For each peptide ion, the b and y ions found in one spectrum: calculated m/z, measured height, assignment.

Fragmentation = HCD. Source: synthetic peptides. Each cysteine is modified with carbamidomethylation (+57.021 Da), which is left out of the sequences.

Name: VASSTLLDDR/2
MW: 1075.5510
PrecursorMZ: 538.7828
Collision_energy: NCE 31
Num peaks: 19
171.113 934 b2
175.119 542 y1
258.145 312 b3
290.146 506 y2
316.174 29 y5++
345.177 70 b4
366.698 40 y6++
405.173 211 y3
446.225 29 b5
453.730 17 y8++
489.249 27 y9++
518.257 462 y4
631.341 326 y5
672.393 7 b7
732.389 310 y6
787.420 6 b8
819.421 320 y7
906.453 999 y8
977.490 466 y9

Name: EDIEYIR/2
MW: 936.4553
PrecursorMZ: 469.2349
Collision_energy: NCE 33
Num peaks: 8
175.119 758 y1
245.077 177 b2
288.203 322 y2
358.161 53 b3
451.266 836 y3
580.309 999 y4
693.393 382 y5
808.420 120 y6

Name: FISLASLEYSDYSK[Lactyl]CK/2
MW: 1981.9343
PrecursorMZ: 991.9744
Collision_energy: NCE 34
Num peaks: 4
147.113 999 y1
261.160 617 b2
307.143 469 y2
348.192 791 b3

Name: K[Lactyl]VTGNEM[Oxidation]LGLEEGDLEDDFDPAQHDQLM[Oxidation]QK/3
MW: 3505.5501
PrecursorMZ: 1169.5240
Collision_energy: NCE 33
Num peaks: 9
147.113 122 y1
201.123 188 b3++
300.192 373 b2
401.239 573 b3
422.207 315 y3
606.296 456 y10++
778.376 197 y6
915.435 326 y7
1211.584 999 y10

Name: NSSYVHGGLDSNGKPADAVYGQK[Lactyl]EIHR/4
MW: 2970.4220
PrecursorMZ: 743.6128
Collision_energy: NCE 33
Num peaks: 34
156.593 23 y2++
175.119 719 y1
202.082 274 b2
289.114 73 b3
312.178 299 y2
377.714 126 y5++
425.262 225 y3
441.743 49 y6++
452.178 104 b4
470.254 211 y7++
519.267 162 y13+++
551.246 33 b5
551.786 360 y8++
554.305 417 y4
580.972 67 y15+++
636.838 89 y10++
688.305 151 b6
694.352 201 y11++
729.870 33 y12++
745.326 52 b7
754.421 501 y5
778.397 502 y13++
870.955 116 y15++
882.479 201 y6
915.432 104 b9
939.501 999 y7
1030.459 182 b10
1085.548 131 y19++
1102.564 768 y8
1117.491 67 b11
1201.632 98 y9
1272.670 121 y10
1387.696 44 y11
1555.786 104 y13

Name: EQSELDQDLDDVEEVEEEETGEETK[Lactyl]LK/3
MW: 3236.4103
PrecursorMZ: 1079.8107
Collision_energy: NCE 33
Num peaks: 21
147.113 443 y1
258.108 159 b2
260.197 300 y2
345.140 116 b3
460.313 419 y3
474.183 121 b4
561.361 369 y4
587.267 127 b5
690.403 310 y5
819.446 212 y6
830.353 148 b7
876.467 999 y7
945.380 122 b8
977.515 670 y8
1058.464 293 b9
1106.558 486 y9
1173.491 187 b10
1235.600 359 y10
1288.518 267 b11
1364.643 318 y11
1493.685 460 y12

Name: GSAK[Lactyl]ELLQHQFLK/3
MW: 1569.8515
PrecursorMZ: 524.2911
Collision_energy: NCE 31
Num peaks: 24
145.061 602 b2
147.113 999 y1
204.136 8 y3++
216.098 111 b3
260.197 227 y2
268.166 40 y4++
336.695 239 y5++
400.724 22 y6++
407.265 205 y3
416.214 59 b4
457.266 245 y7++
513.808 223 y8++
535.324 305 y4
578.330 735 y9++
582.804 27 b10++
658.341 85 b6
672.383 635 y5
678.388 962 y10++
713.906 334 y11++
757.422 34 y12++
800.441 239 y6
913.525 258 y7
1026.609 207 y8
1155.652 110 y9

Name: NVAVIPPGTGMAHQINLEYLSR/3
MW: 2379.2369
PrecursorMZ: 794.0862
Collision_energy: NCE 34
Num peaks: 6
175.119 686 y1
214.119 999 b2
285.156 327 b3
384.224 166 b4
942.475 656 y17++
1373.699 173 b14